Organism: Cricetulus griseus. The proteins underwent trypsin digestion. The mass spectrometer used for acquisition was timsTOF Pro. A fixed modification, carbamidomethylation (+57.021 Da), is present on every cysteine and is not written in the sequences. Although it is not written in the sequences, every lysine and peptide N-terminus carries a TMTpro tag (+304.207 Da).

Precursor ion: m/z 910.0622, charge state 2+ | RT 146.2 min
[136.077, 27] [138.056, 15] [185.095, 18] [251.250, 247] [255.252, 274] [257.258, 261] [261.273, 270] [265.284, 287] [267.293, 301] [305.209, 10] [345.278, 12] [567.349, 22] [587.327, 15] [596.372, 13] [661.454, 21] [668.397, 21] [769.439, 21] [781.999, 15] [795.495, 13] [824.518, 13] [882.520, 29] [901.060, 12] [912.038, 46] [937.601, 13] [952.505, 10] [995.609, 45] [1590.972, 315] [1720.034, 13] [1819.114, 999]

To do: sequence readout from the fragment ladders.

Precursor at m/z 910.0622 and 2+, hence neutral mass 1818.110 Da.

y series, read from the C-terminus, beginning at water plus a proton (19.018):
y ion 661.454: +642.436 = a gap that this step does not resolve
y ion 824.518: +163.064 = Y
y ion 937.601: +113.083 = L/I
Delta mass, final y ion to intact peptide (MH+): 881.52 = a gap that this step does not resolve

The b-ion series, read from the N-terminus, with a start of 1.007 (one proton):
b2 567.349: +566.342 = perhaps V + Y, after taking off the terminal +304.21 (order unknown)
b3 668.397: +101.048 = T
b4 769.439: +101.042 = T
b5 882.520: +113.081 = L/I
b6 995.609: +113.089 = L/I
b8 1590.972: +595.363 = perhaps K(+304.21) + Y (order unknown)
The last b ion falls 210.13 short of MH+ minus water, which corresponds to perhaps L/I + P (order unknown)

Joining the ladders at b 1590.972 and y 661.454: 432.30 = K(+304.21)

That gives [566.342 Da]TTLLYK[210.13 Da]; these steps do not settle the rest. Leu and Ile weigh the same, so both are written L.

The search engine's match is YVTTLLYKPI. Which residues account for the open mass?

The gap of 566.342 is [+304.2071]-YV, calculated 566.339.
The gap of 210.13 is PI, calculated 210.137.
Calculated mass 1818.115 Da; observed 1818.110 Da.

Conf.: 99%
Peak annotations:
| m/z | ion |
|---|---|
| 661.45 | y3 |
| 824.52 | y4 |
| 937.60 | y5 |
| 567.35 | b2 |
| 668.40 | b3 |
| 769.44 | b4 |
| 882.52 | b5 |
| 995.61 | b6 |
| 1590.97 | b8 |
| 901.06 | p-18^2 |
| 1819.11 | p |
| 136.08 | Imm-Y |